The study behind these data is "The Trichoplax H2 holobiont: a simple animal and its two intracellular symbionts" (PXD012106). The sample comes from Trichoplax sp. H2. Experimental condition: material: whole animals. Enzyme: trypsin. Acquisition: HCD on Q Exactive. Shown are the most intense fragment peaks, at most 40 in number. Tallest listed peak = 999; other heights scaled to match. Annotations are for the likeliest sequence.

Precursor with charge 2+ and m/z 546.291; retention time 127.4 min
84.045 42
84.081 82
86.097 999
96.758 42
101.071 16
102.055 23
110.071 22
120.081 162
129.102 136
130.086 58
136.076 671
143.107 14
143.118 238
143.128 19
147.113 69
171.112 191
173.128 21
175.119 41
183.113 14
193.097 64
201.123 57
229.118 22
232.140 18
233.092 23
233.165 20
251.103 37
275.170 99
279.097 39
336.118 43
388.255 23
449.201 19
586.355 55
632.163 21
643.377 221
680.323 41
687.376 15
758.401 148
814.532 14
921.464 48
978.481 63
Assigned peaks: 147.113: y1, 275.170: y3, 388.255: y4, 586.355: y6, 643.377: y7, 758.401: y8, 921.464: y9, 978.481: y10, 171.112: b2, 449.201: b4, 129.102: y1-H2O, 130.086: y1-NH3, 201.123: y2-NH3, 143.118: a2, 251.103: internal YD-CO, 279.097: internal YD, 336.118: internal GYD, 84.081: Imm-K-NH3, 86.097: Imm-L/I, 136.076: Imm-Y
Best match: LGYDGPTIGAK
How sure: 0.99
Competing matches: none
Modifications: none; Molecular formula: C49H78N12O16; Theoretical neutral mass: 1090.5659 Da; Cleavages seen: 8 of 10; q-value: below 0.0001; Protein: Calponin-homology (CH) domain-containing protein (TRIADDRAFT_57010, B3RX63); Observed mass: 1090.567 Da; Order taken from the database: P6-T7, G9-A10